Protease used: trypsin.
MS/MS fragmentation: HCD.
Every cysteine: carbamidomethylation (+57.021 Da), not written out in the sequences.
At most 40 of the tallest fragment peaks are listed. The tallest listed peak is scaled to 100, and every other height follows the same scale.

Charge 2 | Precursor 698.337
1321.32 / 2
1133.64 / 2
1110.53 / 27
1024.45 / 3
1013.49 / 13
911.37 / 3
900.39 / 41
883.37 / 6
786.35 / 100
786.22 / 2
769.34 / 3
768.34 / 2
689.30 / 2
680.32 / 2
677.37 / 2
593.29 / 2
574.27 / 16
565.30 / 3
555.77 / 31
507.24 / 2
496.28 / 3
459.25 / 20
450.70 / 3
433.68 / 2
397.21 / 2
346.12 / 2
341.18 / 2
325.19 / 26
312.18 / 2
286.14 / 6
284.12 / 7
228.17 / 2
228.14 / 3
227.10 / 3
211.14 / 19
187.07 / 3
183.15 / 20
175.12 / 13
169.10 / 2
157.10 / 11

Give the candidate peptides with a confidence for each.
- VGEPLNPDDFHR: secure

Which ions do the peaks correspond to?
y1 at 175.12 | y2 at 312.18 | y3 at 459.25 | y4 at 574.27 | y5 at 689.30 | y6 at 786.35 | y7 at 900.39 | y7^2 at 450.70 | y8 at 1013.49 | y8^2 at 507.24 | y9 at 1110.53 | y9^2 at 555.77 | b2 at 157.10 | b3 at 286.14 | b5 at 496.28 | y6-H2O at 768.34 | y6-NH3 at 769.34 | y7-NH3 at 883.37 | b6-NH3 at 593.29 | internal-PL-CO at 183.15 | internal-GE at 187.07 | internal-PL at 211.14 | internal-EP at 227.10 | internal-LN at 228.14 | internal-GEP at 284.12 | internal-PLN at 325.19 | internal-GEPL at 397.21

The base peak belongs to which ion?
You are looking at y6 at m/z 786.35, which corresponds to the last 6 residues (PDDFHR), charge 1+.

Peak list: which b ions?
b2, b3 and b5.